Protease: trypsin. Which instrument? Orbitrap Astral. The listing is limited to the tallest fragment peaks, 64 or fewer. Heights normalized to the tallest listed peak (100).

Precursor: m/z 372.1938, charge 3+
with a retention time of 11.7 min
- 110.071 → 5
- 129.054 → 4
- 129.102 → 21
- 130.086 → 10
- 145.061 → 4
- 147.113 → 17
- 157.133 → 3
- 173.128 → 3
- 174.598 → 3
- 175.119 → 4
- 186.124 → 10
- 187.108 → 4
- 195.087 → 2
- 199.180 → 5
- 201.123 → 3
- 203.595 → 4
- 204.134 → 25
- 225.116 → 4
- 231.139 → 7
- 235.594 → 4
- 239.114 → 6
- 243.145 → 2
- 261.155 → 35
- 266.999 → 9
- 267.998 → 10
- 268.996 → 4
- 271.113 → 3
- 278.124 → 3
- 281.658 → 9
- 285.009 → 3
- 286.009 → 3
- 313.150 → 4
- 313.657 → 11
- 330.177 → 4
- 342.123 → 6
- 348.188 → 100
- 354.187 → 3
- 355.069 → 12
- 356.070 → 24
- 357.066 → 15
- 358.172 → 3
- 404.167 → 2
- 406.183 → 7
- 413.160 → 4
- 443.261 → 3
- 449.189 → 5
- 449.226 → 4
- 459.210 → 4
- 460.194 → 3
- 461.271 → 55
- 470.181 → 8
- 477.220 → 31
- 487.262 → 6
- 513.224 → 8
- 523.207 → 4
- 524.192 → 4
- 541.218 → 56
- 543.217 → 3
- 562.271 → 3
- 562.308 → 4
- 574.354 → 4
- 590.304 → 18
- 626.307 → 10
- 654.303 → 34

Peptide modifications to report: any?
Yes, it has oxidation on M1.

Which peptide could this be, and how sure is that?
M[+15.9949]GHAGAIISGGK (confident)

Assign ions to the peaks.
m/z 110.071: imm. H
m/z 129.102: y1-H2O
m/z 130.086: y1-NH3
m/z 145.061: int. SG
m/z 147.113: y1
m/z 173.128: int. IS-CO
m/z 174.598: y4^2
m/z 186.124: y2-H2O
m/z 187.108: y2-NH3
m/z 195.087: int. GH
m/z 201.123: int. IS
m/z 204.134: y2
m/z 231.139: y5^2
m/z 235.594: b5^2
m/z 243.145: y3-H2O
m/z 261.155: y3
m/z 271.113: b6^2
m/z 278.124: b3-CH4SO
m/z 330.177: y4-H2O
m/z 342.123: b3
m/z 348.188: y4
m/z 406.183: b5-CH4SO
m/z 413.160: b4
m/z 443.261: y5-H2O
m/z 461.271: y5
m/z 470.181: b5
m/z 477.220: b6-CH4SO
m/z 513.224: a6
m/z 523.207: b6-H2O
m/z 541.218: b6
m/z 574.354: y6
m/z 590.304: b7-CH4SO
m/z 626.307: a7
m/z 654.303: b7

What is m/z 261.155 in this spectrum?
The peak at m/z 261.155 is the ion y3, which here means the last 3 residues (GGK), charge 1+.

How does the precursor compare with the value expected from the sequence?
Compared with the calculated m/z (372.1940), the error amounts to -0.5 ppm.

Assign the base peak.
The ion y4 gives the peak at m/z 348.188; it corresponds to the last 4 residues (SGGK), charge 1+.